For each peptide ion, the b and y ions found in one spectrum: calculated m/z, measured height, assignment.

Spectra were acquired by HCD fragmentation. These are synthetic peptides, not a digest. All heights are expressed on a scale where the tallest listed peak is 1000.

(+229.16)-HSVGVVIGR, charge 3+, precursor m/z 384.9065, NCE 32
[
* 175.119 -> 240 [y1+],
* 184.118 -> 180 [b1++],
* 222.650 -> 20 [y4++],
* 227.634 -> 190 [b2++],
* 232.140 -> 230 [y2+],
* 277.168 -> 50 [b3++],
* 305.679 -> 160 [b4++],
* 345.224 -> 570 [y3+],
* 355.213 -> 20 [b5++],
* 367.229 -> 590 [b1+],
* 444.293 -> 810 [y4+],
* 454.261 -> 750 [b2+],
* 543.361 -> 160 [y5+],
* 553.330 -> 180 [b3+],
* 600.383 -> 1000 [y6+],
* 610.351 -> 700 [b4+],
* 699.451 -> 50 [y7+],
* 709.419 -> 160 [b5+],
* 786.483 -> 10 [y8+],
* 808.488 -> 20 [b6+]
]

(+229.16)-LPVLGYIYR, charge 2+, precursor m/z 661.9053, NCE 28
[
* 175.119 -> 110 [y1+],
* 343.254 -> 1000 [b1+],
* 440.307 -> 10 [b2+],
* 490.782 -> 10 [y8++],
* 539.375 -> 30 [b3+],
* 652.460 -> 40 [b4+],
* 671.351 -> 50 [y5+],
* 709.481 -> 40 [b5+],
* 784.435 -> 30 [y6+],
* 872.544 -> 70 [b6+],
* 883.504 -> 20 [y7+],
* 980.556 -> 860 [y8+],
* 985.628 -> 70 [b7+],
* 1148.692 -> 50 [b8+]
]

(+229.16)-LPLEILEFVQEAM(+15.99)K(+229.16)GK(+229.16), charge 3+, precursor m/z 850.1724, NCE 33
[
* 343.254 -> 1000 [b1+],
* 376.276 -> 70 [y1+],
* 395.781 -> 40 [y3++],
* 433.297 -> 140 [y2+],
* 440.307 -> 20 [b2+],
* 469.299 -> 30 [y4++],
* 504.817 -> 100 [y5++],
* 553.391 -> 40 [b3+],
* 569.339 -> 30 [y6++],
* 633.368 -> 50 [y7++],
* 682.434 -> 110 [b4+],
* 682.902 -> 30 [y8++],
* 756.436 -> 60 [y9++],
* 790.555 -> 40 [y3+],
* 795.518 -> 100 [b5+],
* 820.958 -> 40 [y10++],
* 877.500 -> 50 [y11++],
* 908.602 -> 40 [b6+],
* 934.042 -> 30 [y12++],
* 937.591 -> 20 [y4+],
* 998.563 -> 20 [y13++],
* 1008.628 -> 20 [y5+],
* 1037.644 -> 70 [b7+],
* 1055.105 -> 10 [y14++],
* 1058.610 -> 20 [b14++],
* 1103.631 -> 240 [y15++],
* 1137.670 -> 20 [y6+],
* 1184.713 -> 40 [b8+],
* 1265.729 -> 20 [y7+],
* 1283.781 -> 20 [b9+]
]

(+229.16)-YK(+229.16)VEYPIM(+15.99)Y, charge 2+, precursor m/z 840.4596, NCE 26
[
* 329.117 -> 270 [y2+],
* 393.234 -> 30 [b1+],
* 442.201 -> 10 [y3+],
* 489.805 -> 170 [b4++],
* 539.253 -> 420 [y4+],
* 571.337 -> 460 [b5++],
* 619.863 -> 270 [b6++],
* 676.405 -> 1000 [b7++],
* 702.317 -> 140 [y5+],
* 749.923 -> 1000 [b8++],
* 849.560 -> 90 [b3+],
* 930.428 -> 10 [y7+],
* 978.602 -> 330 [b4+],
* 1141.666 -> 690 [b5+],
* 1238.719 -> 20 [b6+],
* 1287.686 -> 40 [y8+],
* 1351.803 -> 240 [b7+]
]

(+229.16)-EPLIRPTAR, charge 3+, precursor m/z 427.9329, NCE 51
[
* 175.119 -> 610 [y1+],
* 222.632 -> 20 [y4++],
* 246.156 -> 80 [y2+],
* 347.204 -> 100 [y3+],
* 359.213 -> 1000 [b1+],
* 444.257 -> 340 [y4+],
* 456.266 -> 520 [b2+],
* 462.293 -> 20 [y8++],
* 569.350 -> 180 [b3+],
* 682.434 -> 20 [b4+]
]

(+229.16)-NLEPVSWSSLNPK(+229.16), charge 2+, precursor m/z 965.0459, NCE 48
[
* 344.213 -> 1000 [b1+],
* 376.276 -> 200 [y1+],
* 457.297 -> 390 [b2+],
* 473.328 -> 520 [y2+],
* 586.340 -> 410 [b3+],
* 683.393 -> 100 [b4+],
* 782.461 -> 50 [b5+],
* 869.493 -> 50 [b6+],
* 874.520 -> 10 [y6+]
]